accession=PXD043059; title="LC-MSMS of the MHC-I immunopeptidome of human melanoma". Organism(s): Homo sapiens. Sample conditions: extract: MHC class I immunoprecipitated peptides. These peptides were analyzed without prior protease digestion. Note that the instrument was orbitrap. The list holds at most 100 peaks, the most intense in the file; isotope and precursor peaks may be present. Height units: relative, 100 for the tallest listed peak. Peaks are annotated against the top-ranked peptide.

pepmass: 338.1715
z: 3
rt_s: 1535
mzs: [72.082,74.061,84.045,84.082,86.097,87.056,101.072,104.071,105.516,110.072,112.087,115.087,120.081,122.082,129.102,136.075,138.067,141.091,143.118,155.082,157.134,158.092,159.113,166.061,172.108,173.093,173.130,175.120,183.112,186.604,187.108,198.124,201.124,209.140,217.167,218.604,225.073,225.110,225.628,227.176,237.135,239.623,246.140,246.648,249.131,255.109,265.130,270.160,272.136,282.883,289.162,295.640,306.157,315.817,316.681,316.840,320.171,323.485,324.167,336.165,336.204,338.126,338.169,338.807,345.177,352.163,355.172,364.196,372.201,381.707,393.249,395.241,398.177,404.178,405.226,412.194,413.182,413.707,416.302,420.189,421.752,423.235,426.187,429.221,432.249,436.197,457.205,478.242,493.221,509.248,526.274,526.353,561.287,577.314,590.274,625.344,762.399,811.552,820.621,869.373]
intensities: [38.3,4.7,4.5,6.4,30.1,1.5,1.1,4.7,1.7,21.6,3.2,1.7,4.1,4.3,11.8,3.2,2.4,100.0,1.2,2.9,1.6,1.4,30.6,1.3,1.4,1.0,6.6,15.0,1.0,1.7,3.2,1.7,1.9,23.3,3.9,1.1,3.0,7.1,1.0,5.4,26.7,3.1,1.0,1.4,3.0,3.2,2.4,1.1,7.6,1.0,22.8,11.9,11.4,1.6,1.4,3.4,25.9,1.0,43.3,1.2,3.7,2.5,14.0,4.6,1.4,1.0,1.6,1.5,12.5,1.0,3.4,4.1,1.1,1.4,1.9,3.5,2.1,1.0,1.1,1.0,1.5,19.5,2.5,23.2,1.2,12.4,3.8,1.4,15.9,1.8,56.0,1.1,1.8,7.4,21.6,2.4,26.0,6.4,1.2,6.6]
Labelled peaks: 72.082 imm. V, 87.056 imm. N, 110.072 imm. H, 112.087 imm. R-NH3, 158.092 y1-NH3, 159.113 a2, 175.120 y1, 186.604 y3-CH4SO^2, 187.108 b2, 218.604 y3^2, 272.136 y2-NH3, 289.162 y2, 295.640 y5^2, 306.157 b3-H2O, 316.840 prec-CH4SO^3, 324.167 b3, 336.204 int VHV, 345.177 y6^2, 372.201 y3-CH4SO, 381.707 y7-CH4SO^2, 395.241 a4, 405.226 b4-H2O, 413.707 y7^2, 423.235 b4, 429.221 y4-CH4SO, 436.197 y3, 493.221 y4, 526.274 y5-CH4SO, 577.314 b6, 590.274 y5, 625.344 y6-CH4SO, 762.399 y7-CH4SO
Likeliest peptide: SVHVPGM(ox)NR
How sure: confident
Mods: oxidation on M7
Molecular formula: C41H69N15O13S
Mass error: +0.7 ppm
Bond coverage: 7 of 8
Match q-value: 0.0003
From protein: Lysine-specific histone demethylase 2 (KDM1B, Q8NB78)